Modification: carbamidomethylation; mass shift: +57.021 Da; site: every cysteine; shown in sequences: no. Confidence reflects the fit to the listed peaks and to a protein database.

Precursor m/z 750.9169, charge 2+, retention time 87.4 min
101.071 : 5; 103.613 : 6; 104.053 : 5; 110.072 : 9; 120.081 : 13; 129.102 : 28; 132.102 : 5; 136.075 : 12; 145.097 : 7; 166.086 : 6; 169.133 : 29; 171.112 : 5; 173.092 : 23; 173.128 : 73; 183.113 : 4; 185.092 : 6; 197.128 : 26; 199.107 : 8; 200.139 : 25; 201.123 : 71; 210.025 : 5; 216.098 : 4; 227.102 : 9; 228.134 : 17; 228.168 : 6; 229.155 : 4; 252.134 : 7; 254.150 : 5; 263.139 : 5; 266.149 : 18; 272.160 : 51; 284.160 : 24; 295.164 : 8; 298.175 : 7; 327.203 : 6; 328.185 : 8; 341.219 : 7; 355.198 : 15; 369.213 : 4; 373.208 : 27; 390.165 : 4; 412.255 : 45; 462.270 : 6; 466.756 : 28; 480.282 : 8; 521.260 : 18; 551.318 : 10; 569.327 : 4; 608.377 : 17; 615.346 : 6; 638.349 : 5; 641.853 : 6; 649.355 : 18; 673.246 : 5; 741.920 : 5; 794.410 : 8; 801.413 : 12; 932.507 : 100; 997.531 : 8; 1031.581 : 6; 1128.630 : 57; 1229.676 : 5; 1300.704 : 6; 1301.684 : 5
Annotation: {"132.102": "y1", "295.164": "y2", "521.260": "y4", "649.355": "y5", "932.507": "y8", "466.756": "y8(2+)", "1031.581": "y9", "1128.630": "y10", "1229.676": "y11", "615.346": "y11(2+)", "1300.704": "y12", "201.123": "b2", "272.160": "b3", "373.208": "b4", "569.327": "b6", "641.853": "y12-H2O(2+)", "183.113": "b2-H2O", "254.150": "b3-H2O", "355.198": "b4-H2O", "551.318": "b6-H2O", "173.128": "a2", "741.920": "prec-H2O(2+)", "145.097": "int(AT-CO)", "169.133": "int(PV-CO)", "171.112": "int(TP-CO)", "173.092": "int(AT)", "185.092": "int(PS)", "197.128": "int(PV)", "199.107": "int(TP)", "227.102": "int(PE)", "228.168": "int(VK)", "266.149": "int(VPS-H2O)", "284.160": "int(VPS)", "298.175": "int(TPV)", "369.213": "int(ATPV)", "390.165": "int(PEY)", "412.255": "int(PSVK)", "480.282": "int(PVPSV)", "608.377": "int(PVPSVK)", "638.349": "int(PSVKPE)", "136.075": "immonium Y"}
Proposed peptides:
#1 SIATPVPSVKPEYL, very strong
Mods: none | Chemical formula: C70H113N15O21 | Calculated mass: 1499.8235 Da | Backbone bonds with an ion: 9 of 13 | From protein: Prostaglandin reductase 3 (PTGR3, Q8N4Q0) | Protein positions: 138-151 | Protein's organism: Homo sapiens | Cleavage: one end was not made by the enzyme | Stretches of unproven order: S1-I2, P7-V9, P11-E12

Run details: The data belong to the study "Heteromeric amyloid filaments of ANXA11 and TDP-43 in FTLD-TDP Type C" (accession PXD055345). The sample was sourced from Homo sapiens. Conditions of this sample: material: prefrontal cortex, sarkosyl-insoluble filament extract; clinical group: FTLD-TDP type C; extract: sarkosyl-insoluble, chymotrypsin digest; fraction: 4. The peptides come from proteins digested with chymotrypsin. Fragment spectra were generated by HCD and measured on Q Exactive Plus.